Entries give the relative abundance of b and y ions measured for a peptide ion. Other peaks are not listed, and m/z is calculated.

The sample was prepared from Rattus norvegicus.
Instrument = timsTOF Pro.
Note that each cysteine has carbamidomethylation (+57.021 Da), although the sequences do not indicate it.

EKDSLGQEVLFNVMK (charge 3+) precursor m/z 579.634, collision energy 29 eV
887.411 | 19 b8
850.486 | 47 y7
758.368 | 50 b7
751.417 | 47 y6
638.333 | 53 y5
444.209 | 100 b8++

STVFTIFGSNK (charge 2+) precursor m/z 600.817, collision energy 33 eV
1012.546 | 39 y9
913.478 | 35 y8
766.409 | 58 y7
665.362 | 82 y6
552.278 | 100 y5
348.188 | 68 y3

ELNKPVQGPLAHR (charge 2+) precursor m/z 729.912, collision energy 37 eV
1147.647 | 43 b11
974.553 | 58 y9
877.500 | 67 y8
778.432 | 100 y7
650.373 | 72 y6
312.178 | 93 y2

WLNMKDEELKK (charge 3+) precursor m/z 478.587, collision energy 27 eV
1020.539 | 41 y8
889.499 | 47 y7
761.404 | 32 y6
646.377 | 38 y5
644.324 | 62 b10++
624.337 | 100 y10++
580.276 | 55 b9++
567.795 | 98 y9++
545.254 | 40 b4
517.334 | 30 y4
510.773 | 73 y8++
445.253 | 61 y7++
300.171 | 63 b2